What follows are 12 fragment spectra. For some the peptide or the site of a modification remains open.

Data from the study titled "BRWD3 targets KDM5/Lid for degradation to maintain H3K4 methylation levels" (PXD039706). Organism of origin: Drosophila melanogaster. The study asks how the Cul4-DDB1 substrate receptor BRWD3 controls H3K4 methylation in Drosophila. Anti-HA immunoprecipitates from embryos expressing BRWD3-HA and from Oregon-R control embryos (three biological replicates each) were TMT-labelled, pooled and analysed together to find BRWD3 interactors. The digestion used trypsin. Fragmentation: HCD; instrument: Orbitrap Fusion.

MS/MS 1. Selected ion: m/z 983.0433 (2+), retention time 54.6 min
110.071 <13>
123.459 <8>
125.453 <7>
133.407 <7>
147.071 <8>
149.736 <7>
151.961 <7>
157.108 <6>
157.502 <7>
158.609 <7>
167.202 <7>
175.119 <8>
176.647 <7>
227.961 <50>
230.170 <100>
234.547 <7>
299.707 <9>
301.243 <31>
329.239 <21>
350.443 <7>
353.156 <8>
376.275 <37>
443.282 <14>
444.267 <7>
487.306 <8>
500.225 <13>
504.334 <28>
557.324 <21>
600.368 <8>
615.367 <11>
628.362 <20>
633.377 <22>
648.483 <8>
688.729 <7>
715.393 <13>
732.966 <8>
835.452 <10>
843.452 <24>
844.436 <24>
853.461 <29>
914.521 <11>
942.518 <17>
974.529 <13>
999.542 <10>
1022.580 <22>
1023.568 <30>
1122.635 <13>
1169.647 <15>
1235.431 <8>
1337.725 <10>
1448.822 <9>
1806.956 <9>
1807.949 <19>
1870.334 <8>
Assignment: [+229.1629]-VNNASQVGLGYQ[+0.9840]QK[+229.1629], 0.98
Explained peaks: y1 (376.275), y2 (504.334), y3 (633.377), y5 (853.461), y7 (1023.568), y8 (1122.635), y10 (1337.725), b1 (329.239), b2 (443.282), b3 (557.324), b4 (628.362), b5 (715.393), b6 (843.452), b7 (942.518), b8 (999.542), b10 (1169.647), y2-NH3 (487.306), y3-H2O (615.367), a1 (301.243), a4 (600.368), a7 (914.521), precursor-NH3²⁺ (974.529), tag ion (230.170)

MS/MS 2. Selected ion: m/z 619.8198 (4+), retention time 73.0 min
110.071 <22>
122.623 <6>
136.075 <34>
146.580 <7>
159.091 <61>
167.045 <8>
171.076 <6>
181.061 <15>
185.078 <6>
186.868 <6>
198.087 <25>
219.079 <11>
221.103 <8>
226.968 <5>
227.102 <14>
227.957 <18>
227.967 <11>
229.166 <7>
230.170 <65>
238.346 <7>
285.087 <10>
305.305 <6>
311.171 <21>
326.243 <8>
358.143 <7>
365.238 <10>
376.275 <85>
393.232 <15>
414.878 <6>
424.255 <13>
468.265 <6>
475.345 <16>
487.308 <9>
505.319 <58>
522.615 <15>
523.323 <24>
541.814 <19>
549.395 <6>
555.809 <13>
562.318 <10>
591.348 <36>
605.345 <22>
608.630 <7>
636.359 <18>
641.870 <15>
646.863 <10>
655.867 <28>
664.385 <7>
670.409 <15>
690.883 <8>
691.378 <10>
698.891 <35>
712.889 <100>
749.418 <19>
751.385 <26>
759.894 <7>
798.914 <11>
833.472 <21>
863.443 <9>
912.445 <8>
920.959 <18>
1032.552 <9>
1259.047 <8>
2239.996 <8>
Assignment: [+229.1629]-YPIEH[+57.0215]GIITNWDDMEK[+229.1629], 0.70 / [+229.1629]-YPIE[+57.0215]HGIITNWDDMEK[+229.1629], 0.05 / something else, 0.25
Same sequence; the site is what is uncertain.
Explained peaks, taking the likeliest candidate: y1 (376.275), y2 (505.319), y3 (636.359), y4 (751.385), b1 (393.232), b8²⁺ (605.345), b9²⁺ (655.867), b10²⁺ (712.889), b12²⁺ (863.443), b13²⁺ (920.959), y2-H2O (487.308), b9-H2O²⁺ (646.863), b13-NH3²⁺ (912.445), a1 (365.238), imm H (110.071), imm Y (136.075), imm W (159.091), tag ion (230.170)

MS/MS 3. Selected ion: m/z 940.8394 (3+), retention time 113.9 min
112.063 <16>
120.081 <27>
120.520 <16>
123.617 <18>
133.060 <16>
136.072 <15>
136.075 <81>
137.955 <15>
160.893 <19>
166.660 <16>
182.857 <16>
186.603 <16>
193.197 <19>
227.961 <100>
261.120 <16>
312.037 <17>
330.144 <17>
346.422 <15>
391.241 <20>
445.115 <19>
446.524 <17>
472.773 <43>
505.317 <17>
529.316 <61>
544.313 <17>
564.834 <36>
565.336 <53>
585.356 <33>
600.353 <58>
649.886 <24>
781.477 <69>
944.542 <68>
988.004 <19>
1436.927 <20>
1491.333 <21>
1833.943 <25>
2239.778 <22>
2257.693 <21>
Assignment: [+229.1629]-VGAGAPVYLAAVMEYLAAEVLELAGN, 0.60 / something else, 0.40
Explained peaks: y1 (133.060), y3 (261.120), b5 (585.356), b7 (781.477), b8 (944.542), PVYLA internal (544.313), imm Y (136.075)

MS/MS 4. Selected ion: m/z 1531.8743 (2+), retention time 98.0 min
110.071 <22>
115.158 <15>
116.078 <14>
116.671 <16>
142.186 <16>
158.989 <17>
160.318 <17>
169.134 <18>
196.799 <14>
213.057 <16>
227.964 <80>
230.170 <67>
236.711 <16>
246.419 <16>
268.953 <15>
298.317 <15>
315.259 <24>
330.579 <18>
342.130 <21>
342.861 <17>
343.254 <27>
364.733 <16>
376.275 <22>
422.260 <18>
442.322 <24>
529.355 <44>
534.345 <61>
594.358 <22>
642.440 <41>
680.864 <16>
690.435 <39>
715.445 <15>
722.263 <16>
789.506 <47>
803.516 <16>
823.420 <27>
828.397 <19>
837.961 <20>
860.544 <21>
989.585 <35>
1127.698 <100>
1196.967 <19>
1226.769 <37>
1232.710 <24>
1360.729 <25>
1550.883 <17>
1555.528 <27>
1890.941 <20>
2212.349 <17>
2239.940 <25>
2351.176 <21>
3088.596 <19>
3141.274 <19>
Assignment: [+229.1629]-IVSLFAEQNELQYAVPGGLIGVGTK[+229.1629] as its M+1 isotope, 0.99
Explained peaks: y1 (376.275), y3 (534.345), y5 (690.435), y6 (803.516), y10 (1127.698), y11 (1226.769), b1 (343.254), b2 (442.322), b3 (529.355), b4 (642.440), b5 (789.506), b6 (860.544), b7 (989.585), b10 (1360.729), a1 (315.259), tag ion (230.170)

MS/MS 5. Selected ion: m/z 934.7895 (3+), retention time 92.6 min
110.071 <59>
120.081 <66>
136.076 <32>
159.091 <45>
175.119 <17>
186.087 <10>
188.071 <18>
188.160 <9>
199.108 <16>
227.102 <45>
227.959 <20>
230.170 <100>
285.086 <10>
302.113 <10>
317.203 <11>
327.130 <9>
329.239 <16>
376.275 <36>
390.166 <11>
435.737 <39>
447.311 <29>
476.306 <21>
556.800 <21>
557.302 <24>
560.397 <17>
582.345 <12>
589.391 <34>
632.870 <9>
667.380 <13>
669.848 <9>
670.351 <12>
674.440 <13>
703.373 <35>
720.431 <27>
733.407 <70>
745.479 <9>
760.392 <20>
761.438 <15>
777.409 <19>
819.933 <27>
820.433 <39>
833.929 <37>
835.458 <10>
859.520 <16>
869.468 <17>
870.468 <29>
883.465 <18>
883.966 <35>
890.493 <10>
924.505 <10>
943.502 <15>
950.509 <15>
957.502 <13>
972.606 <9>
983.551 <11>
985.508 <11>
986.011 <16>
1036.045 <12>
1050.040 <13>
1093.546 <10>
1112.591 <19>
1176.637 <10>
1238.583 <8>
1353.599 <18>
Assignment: [+229.1629]-SGAFGQIFRPDNFVFGQSGAGNNW, 0.90
Explained peaks: b1 (317.203), b6 (777.409), b7 (890.493), b11²⁺ (703.373), b12²⁺ (760.392), b13²⁺ (833.929), b14²⁺ (883.465), b16²⁺ (985.508), y2-NH3 (302.113), b9-NH3 (1176.637), GAG internal (186.087), PDN internal (327.130), imm F (120.081), imm W (159.091), tag ion (230.170), b14²⁺ M+1 (883.966), b16²⁺ M+1 (986.011)

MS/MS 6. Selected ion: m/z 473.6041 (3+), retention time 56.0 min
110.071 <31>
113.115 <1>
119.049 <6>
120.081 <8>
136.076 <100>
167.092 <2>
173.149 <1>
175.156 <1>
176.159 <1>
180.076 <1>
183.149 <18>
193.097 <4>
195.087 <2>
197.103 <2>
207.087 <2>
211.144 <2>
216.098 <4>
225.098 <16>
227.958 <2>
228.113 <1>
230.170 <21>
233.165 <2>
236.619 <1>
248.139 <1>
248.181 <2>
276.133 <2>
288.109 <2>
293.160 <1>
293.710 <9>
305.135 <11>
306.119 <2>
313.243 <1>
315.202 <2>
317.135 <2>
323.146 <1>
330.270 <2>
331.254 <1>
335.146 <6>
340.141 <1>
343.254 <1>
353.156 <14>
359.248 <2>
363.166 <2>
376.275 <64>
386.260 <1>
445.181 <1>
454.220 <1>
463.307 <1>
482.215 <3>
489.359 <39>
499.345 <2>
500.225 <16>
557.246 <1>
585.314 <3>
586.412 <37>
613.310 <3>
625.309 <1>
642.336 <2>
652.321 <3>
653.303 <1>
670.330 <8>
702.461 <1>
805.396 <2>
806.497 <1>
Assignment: HSQFIGYPIK[+229.1629], 0.99
Explained peaks: y1 (376.275), y2 (489.359), y3 (586.412), y3²⁺ (293.710), y5 (806.497), b2 (225.098), b3 (353.156), b4 (500.225), b5 (613.310), b6 (670.330), y1-NH3 (359.248), b2-H2O (207.087), b3-H2O (335.146), b4-H2O (482.215), b6-H2O (652.321), b6-NH3 (653.303), a2 (197.103), a5 (585.314), a6 (642.336), PI-CO internal (183.149), PI internal (211.144), SQ internal (216.098), QF-CO internal (248.139), QF internal (276.133), SQF internal (363.166), imm H (110.071), imm F (120.081), imm Y (136.076), tag ion (230.170)

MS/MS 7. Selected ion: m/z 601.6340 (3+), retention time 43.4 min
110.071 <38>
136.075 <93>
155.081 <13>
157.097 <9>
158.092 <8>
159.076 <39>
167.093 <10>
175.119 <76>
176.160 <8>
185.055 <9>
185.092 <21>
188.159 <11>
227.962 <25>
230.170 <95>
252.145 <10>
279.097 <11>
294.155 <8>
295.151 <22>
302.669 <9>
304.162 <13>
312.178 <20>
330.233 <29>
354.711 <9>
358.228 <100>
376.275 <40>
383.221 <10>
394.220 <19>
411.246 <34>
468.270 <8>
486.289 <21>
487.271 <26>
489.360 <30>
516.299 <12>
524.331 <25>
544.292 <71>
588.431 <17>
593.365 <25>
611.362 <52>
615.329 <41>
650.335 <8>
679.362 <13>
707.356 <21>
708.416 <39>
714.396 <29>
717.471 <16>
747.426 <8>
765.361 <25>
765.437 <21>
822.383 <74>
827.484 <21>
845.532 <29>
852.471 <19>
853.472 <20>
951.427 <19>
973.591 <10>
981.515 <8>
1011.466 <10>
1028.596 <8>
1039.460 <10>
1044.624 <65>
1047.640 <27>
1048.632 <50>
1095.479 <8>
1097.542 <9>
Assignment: [+229.1629]-QE[+57.0215]YDESGPSIVHR, 0.70 / something else, 0.30
Explained peaks: y1 (175.119), y2 (312.178), y3 (411.246), y4 (524.331), y5 (611.362), y6 (708.416), y6²⁺ (354.711), y7 (765.437), y7²⁺ (383.221), y8 (852.471), y9 (981.515), b1 (358.228), b2 (544.292), b3 (707.356), b4 (822.383), b5 (951.427), b7 (1095.479), y1-NH3 (158.092), y2-NH3 (295.151), y3-NH3 (394.220), y7-H2O (747.426), a1 (330.233), a2 (516.299), a3 (679.362), GP internal (155.081), PS-CO internal (157.097), PS internal (185.092), YD internal (279.097), imm H (110.071), imm Y (136.075), tag ion (230.170), y8 M+1 (853.472)

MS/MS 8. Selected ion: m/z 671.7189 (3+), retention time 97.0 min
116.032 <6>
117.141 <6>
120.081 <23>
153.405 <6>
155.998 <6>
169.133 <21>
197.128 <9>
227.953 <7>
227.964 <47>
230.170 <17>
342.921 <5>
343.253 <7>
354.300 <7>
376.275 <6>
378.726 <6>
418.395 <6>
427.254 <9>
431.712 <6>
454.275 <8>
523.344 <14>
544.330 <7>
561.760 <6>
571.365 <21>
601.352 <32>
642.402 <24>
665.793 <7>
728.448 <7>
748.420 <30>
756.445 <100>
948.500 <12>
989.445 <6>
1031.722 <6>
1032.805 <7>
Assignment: [+229.1629]-ILDANPVLEAFGN[-17.0265]AK[+229.1629], 0.70 / something else, 0.30
Explained peaks: y1 (376.275), y3 (544.330), y4 (601.352), y5 (748.420), y7 (948.500), b1 (343.253), b3 (571.365), b4 (642.402), b5 (756.445), a5 (728.448), PV-CO internal (169.133), PV internal (197.128), imm F (120.081), tag ion (230.170)

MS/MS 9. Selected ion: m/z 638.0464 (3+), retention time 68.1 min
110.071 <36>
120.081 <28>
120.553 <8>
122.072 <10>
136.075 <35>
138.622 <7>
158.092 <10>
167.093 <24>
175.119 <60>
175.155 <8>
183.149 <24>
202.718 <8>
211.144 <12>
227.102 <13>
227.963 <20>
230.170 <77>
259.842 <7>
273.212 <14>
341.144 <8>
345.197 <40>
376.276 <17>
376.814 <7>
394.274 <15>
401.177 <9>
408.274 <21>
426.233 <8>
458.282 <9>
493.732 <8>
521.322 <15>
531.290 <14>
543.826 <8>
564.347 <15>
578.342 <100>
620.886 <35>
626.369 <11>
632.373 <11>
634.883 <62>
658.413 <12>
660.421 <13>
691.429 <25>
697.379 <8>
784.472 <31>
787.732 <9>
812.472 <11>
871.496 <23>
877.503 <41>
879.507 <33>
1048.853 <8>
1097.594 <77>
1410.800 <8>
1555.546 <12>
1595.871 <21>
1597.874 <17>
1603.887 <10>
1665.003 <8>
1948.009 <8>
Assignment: [+229.1629]-DLK[+229.1629]PENLLLNER, 0.90 / [+229.1629]-DLK[+229.1629]PENILLDQR, 0.10
Another sequence also explains some of the peaks.
Explained peaks, taking the likeliest candidate: y1 (175.119), y4 (531.290), y7 (871.496), y9 (1097.594), y11²⁺ (784.472), b1 (345.197), b2 (458.282), b3²⁺ (408.274), b5²⁺ (521.322), b6²⁺ (578.342), b7²⁺ (634.883), b8²⁺ (691.429), y1-NH3 (158.092), y3-NH3 (401.177), y5-H2O (626.369), precursor-NH3³⁺ (632.373), PE internal (227.102), PEN internal (341.144), tag ion (230.170)

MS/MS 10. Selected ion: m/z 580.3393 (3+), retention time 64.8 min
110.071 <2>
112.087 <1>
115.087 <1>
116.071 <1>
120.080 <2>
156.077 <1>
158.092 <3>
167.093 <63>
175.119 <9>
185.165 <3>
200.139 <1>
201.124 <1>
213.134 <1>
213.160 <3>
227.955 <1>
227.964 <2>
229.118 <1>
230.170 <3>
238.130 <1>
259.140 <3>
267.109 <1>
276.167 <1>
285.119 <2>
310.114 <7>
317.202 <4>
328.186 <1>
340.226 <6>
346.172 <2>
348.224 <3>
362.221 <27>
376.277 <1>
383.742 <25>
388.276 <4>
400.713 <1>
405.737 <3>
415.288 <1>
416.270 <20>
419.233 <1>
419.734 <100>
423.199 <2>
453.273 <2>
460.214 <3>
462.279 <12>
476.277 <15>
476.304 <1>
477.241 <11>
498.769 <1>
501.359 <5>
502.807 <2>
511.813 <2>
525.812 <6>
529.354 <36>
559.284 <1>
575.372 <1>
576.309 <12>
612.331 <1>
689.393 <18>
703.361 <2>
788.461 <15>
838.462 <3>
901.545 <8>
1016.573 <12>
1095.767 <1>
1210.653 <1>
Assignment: [+229.1629]-SVIH[+57.0215]DIVLVGGSTR, 0.90
Explained peaks: y1 (175.119), y2 (276.167), y5 (477.241), y6 (576.309), y7 (689.393), y8 (788.461), y9 (901.545), y10 (1016.573), y11 (1210.653), b1 (317.202), b2 (416.270), b3 (529.354), b4²⁺ (362.221), b5 (838.462), b5²⁺ (419.734), b6²⁺ (476.277), b7²⁺ (525.812), y1-NH3 (158.092), y2-NH3 (259.140), y3-NH3 (346.172), y5-NH3 (460.214), y6-NH3 (559.284), a2 (388.276), a3 (501.359), VI-CO internal (185.165), DI-CO internal (201.124), VI internal (213.160), DI internal (229.118), H[+57.0215]D internal (310.114), DIV internal (328.186), IH[+57.0215]D internal (423.199), imm H (110.071), imm R-NH3 (112.087), tag ion (230.170)

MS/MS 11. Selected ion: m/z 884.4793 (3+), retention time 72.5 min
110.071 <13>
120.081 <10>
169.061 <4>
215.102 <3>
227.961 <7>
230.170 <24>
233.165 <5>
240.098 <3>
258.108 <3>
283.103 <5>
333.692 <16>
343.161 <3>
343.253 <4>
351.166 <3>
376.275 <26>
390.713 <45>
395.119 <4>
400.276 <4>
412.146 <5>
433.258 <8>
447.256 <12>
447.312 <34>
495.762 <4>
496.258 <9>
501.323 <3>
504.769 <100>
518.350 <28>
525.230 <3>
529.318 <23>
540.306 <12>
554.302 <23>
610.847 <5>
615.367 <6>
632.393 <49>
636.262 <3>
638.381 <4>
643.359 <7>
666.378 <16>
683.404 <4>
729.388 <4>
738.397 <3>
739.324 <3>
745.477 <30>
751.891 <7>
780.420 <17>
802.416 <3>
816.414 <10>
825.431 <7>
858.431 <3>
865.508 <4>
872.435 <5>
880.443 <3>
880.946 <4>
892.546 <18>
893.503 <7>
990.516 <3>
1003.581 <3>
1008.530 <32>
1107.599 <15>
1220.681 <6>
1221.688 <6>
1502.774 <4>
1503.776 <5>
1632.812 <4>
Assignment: [+229.1629]-LGEHNIDVLE[-18.0106]GNEQFINAAK[+229.1629], 0.85 / something else, 0.15
Explained peaks: y1 (376.275), y2 (447.312), y3 (518.350), y4 (632.393), y5 (745.477), y6 (892.546), b1 (343.253), b2 (400.276), b3 (529.318), b4 (666.378), b4²⁺ (333.692), b5 (780.420), b5²⁺ (390.713), b6 (893.503), b6²⁺ (447.256), b7 (1008.530), b7²⁺ (504.769), b8 (1107.599), b8²⁺ (554.302), b9 (1220.681), b9²⁺ (610.847), b12 (1502.774), b12²⁺ (751.891), b13²⁺ (816.414), b14²⁺ (880.443), y4-NH3 (615.367), y7-NH3 (1003.581), b7-H2O (990.516), b7-H2O²⁺ (495.762), b7-NH3²⁺ (496.258), a3 (501.323), a4 (638.381), a6 (865.508), E[-18.0106]G internal (169.061), DV internal (215.102), EQ-H2O internal (240.098), EQ internal (258.108), E[-18.0106]GN internal (283.103), NID internal (343.161), E[-18.0106]GNE internal (412.146), imm H (110.071), imm F (120.081), tag ion (230.170), b14²⁺ M+1 (880.946), b9 M+1 (1221.688), b12 M+1 (1503.776)

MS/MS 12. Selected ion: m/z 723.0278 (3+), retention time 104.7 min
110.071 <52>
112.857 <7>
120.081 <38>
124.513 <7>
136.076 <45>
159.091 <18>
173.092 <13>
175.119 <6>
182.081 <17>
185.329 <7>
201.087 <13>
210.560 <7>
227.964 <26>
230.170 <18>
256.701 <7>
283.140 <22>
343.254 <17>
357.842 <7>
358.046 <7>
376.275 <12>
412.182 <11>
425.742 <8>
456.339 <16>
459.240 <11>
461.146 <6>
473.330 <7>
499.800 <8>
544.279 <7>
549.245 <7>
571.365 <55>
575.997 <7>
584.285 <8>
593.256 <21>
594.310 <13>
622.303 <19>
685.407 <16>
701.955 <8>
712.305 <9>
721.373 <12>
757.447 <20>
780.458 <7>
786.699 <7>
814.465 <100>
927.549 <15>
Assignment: [+229.1629]-LIDWGLAEFYHPGQEY, 0.99
Explained peaks: y1 (182.081), y5 (593.256), b1 (343.254), b2 (456.339), b3 (571.365), b4 (757.447), b5 (814.465), b6 (927.549), y6-H2O (712.305), AE-CO internal (173.092), AE internal (201.087), PGQ internal (283.140), PGQE internal (412.182), imm H (110.071), imm F (120.081), imm Y (136.076), imm W (159.091), tag ion (230.170)